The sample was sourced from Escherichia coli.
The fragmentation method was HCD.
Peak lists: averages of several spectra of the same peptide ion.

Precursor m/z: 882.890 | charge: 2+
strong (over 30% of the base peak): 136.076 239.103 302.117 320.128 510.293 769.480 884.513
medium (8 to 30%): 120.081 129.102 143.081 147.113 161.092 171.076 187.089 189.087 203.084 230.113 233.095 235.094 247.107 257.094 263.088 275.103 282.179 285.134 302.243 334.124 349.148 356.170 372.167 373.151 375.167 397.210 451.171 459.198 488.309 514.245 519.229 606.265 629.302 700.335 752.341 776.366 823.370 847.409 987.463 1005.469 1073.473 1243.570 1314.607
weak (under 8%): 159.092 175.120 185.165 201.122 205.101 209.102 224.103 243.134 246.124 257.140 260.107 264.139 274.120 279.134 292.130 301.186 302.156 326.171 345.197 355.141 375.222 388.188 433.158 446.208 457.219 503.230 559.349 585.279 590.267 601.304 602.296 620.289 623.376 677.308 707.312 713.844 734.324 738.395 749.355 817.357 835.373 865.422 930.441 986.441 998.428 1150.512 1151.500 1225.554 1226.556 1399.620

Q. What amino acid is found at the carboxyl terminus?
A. Glycine, symbol G.

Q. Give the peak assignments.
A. 120.08 F immonium | 136.08 Y immonium | 161.09 a2 | 171.08 b2-H2O | 189.09 b2 | 239.10 y2 | 260.11 internal-MAG | 292.13 a3 | 302.12 b3-H2O | 320.13 b3 | 334.12 internal-MMA | 349.15 y3-H2O | 356.17 internal-AHF | 372.17 internal-YAH | 433.16 b4-H2O | 451.17 b4 | 457.22 internal-AHFT | 459.20 internal-SYAH | 514.25 internal-HFTQ | 519.23 internal-YAHF | 585.28 y10-NH3++ | 734.32 y6-H2O | 752.34 y6 | 823.37 y7 | 986.44 y8 | 1073.47 y9 | 1150.51 b11 | 1151.50 b11 13C | 1225.55 y11-H2O | 1226.56 y11-NH3 | 1243.57 y11 | 1314.61 y12

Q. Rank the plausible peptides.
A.
* STMMAGLSYAHFTQYG (confident)

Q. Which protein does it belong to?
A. MltA-interacting protein (mipA, P0A908), residues 107 to 122.